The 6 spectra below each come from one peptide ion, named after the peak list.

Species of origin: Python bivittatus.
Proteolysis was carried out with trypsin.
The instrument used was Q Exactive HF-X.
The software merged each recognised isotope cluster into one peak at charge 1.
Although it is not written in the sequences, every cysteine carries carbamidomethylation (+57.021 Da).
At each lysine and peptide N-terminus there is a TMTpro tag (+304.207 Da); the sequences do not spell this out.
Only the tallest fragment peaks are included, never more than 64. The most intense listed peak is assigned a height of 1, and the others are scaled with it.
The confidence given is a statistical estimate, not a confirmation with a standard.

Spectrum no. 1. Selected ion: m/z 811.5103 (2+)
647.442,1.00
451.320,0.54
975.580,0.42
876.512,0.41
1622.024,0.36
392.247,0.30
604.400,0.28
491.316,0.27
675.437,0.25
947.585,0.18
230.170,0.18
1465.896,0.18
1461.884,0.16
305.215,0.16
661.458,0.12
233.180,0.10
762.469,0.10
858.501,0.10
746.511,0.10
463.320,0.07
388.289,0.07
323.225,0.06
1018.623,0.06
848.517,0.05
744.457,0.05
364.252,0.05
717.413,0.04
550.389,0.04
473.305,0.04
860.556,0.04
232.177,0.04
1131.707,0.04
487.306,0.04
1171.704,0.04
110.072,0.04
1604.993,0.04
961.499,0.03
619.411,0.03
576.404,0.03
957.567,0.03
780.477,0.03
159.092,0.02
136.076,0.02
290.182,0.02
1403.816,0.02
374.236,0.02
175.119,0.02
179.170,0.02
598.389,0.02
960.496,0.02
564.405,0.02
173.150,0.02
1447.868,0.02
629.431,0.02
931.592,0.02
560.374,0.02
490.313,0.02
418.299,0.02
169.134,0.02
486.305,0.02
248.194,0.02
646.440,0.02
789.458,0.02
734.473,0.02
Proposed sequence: SVLASNVPVK (prob. 0.99)
Calculated monoisotopic mass: 1621.0060 Da | Explained intensity: 76% | Organism: Python bivittatus
Peak assignments:
305.215	whole tag
364.252	a1
392.247	b1
451.320	y1
463.320	a2
473.305	b2-H2O
491.316	b2
550.389	y2
576.404	a3
604.400	b3
629.431	y3-H2O
647.442	y3
675.437	b4
734.473	a5
744.457	b5-H2O
746.511	y4
762.469	b5
848.517	a6
858.501	b6-H2O
860.556	y5
876.512	b6
947.585	y6
957.567	b7-H2O
975.580	b7
1018.623	y7
1131.707	y8
1171.704	b9
1622.024	p

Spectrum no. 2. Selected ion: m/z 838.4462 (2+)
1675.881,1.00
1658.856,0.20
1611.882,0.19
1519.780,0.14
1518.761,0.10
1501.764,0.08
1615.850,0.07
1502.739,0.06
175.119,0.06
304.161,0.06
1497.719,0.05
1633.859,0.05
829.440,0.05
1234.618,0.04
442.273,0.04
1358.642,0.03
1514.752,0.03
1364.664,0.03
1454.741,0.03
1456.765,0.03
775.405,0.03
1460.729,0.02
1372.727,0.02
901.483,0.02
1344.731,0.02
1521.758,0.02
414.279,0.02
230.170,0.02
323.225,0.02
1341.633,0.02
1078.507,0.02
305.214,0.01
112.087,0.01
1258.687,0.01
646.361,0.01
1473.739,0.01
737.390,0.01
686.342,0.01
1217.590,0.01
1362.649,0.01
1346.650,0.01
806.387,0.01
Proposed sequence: HGFEAAGLREER (prob. 0.90)
Calculated monoisotopic mass: 1674.8763 Da | Explained intensity: 55% | Organism: Python bivittatus
Peak assignments:
112.087	R-NH3 immonium
175.119	y1
304.161	y2
305.214	whole tag
414.279	a1
442.273	b1
646.361	b3
775.405	b4
829.440	p-H2O++
901.483	y8
1217.590	y11-NH3
1234.618	y11
1344.731	a10
1372.727	b10
1501.764	b11
1675.881	p

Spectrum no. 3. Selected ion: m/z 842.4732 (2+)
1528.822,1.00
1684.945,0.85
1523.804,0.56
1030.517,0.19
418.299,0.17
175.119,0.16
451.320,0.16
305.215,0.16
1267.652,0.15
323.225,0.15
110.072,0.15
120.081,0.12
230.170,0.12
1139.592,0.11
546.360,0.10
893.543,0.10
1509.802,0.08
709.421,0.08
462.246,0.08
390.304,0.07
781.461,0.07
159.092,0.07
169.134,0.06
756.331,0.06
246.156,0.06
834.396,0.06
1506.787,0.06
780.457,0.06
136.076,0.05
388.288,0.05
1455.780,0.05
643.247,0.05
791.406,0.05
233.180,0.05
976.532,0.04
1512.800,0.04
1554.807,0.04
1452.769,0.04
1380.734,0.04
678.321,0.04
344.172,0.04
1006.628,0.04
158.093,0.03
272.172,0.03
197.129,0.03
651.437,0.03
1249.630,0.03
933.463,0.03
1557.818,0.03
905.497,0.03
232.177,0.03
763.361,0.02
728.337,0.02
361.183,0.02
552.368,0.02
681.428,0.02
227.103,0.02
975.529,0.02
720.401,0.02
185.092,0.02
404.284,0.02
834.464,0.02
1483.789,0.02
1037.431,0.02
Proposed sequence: LQYAIISETWR (prob. 0.99)
Calculated monoisotopic mass: 1682.9316 Da | Explained intensity: 22% | Organism: Python bivittatus
Peak assignments:
136.076	Y immonium
158.093	y1-NH3
159.092	W immonium
175.119	y1
305.215	whole tag
344.172	y2-NH3
390.304	a1
418.299	b1
462.246	y3
546.360	b2
678.321	y5
681.428	a3
709.421	b3
780.457	b4
791.406	y6
893.543	b5
975.529	y8
1006.628	b6
1249.630	y10-NH3

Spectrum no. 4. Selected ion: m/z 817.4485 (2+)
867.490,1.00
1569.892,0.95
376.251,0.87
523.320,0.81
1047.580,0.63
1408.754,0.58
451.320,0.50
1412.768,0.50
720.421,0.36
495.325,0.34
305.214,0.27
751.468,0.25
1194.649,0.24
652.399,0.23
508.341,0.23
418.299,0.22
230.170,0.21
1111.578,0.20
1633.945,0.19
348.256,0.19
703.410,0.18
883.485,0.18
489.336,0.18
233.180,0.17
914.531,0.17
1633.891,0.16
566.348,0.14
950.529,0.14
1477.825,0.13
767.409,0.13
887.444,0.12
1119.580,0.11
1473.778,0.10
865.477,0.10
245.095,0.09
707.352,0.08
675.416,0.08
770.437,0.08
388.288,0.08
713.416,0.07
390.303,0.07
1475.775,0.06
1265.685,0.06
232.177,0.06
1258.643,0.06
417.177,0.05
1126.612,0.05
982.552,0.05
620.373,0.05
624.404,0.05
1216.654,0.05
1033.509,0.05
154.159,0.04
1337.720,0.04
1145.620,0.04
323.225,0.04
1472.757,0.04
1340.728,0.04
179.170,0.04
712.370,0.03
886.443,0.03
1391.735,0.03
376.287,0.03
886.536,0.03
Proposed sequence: AFPM[+15.9949]PGFDK (prob. 0.99)
Calculated monoisotopic mass: 1632.8831 Da | Explained intensity: 50% | Organism: Python bivittatus
Peak assignments:
305.214	whole tag
348.256	a1
376.251	b1
417.177	int(PGFD)
451.320	y1
495.325	a2
523.320	b2
566.348	y2
620.373	b3
703.410	b4-CH4SO
713.416	y3
767.409	b4
770.437	y4
867.490	y5
950.529	y6-CH4SO
1047.580	y7-CH4SO
1111.578	y7
1119.580	b8-CH4SO
1194.649	y8-CH4SO
1258.643	y8
1633.891	p

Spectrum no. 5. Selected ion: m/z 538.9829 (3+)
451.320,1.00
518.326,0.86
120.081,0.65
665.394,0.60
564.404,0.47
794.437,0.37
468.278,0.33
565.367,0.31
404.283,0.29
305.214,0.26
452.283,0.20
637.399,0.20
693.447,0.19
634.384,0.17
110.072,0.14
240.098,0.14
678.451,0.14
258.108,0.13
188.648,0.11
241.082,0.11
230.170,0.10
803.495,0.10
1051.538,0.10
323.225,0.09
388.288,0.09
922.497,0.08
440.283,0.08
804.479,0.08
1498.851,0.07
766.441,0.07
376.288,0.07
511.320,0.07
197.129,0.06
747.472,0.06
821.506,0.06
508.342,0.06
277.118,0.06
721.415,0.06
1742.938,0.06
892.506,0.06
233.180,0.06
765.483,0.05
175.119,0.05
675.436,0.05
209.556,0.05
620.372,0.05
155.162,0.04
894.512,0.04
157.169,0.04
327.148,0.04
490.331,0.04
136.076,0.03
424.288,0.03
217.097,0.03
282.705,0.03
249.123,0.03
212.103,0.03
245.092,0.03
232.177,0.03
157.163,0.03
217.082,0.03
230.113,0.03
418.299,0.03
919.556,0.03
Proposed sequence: VNFEQELK (prob. 0.99)
Calculated monoisotopic mass: 1613.9274 Da | Explained intensity: 66% | Organism: Python bivittatus
Peak assignments:
120.081	F immonium
230.113	int(EQ-CO)
240.098	int(EQ-H2O)
249.123	int(FE-CO)
258.108	int(EQ)
277.118	int(FE)
282.705	y2++
305.214	whole tag
376.288	a1
404.283	b1
451.320	y1
490.331	a2
518.326	b2
564.404	y2
637.399	a3
665.394	b3
675.436	y3-H2O
693.447	y3
766.441	a4
794.437	b4
803.495	y4-H2O
804.479	y4-NH3
821.506	y4
922.497	b5
1051.538	b6

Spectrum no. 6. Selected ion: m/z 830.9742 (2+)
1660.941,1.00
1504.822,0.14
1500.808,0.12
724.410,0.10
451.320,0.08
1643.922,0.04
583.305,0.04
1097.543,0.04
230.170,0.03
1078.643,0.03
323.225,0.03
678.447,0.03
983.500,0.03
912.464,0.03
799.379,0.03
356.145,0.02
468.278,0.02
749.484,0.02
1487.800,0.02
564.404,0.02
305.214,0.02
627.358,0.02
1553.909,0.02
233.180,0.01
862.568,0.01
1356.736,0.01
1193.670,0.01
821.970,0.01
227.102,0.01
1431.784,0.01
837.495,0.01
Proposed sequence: YDSELANIK (prob. 0.99)
Calculated monoisotopic mass: 1659.9329 Da | Explained intensity: 70% | Organism: Python bivittatus
Peak assignments:
305.214	whole tag
451.320	y1
468.278	b1
564.404	y2
583.305	b2
678.447	y3
749.484	y4
799.379	b4
821.970	p-H2O++
862.568	y5
912.464	b5
983.500	b6
1078.643	y7
1097.543	b7
1193.670	y8
1660.941	p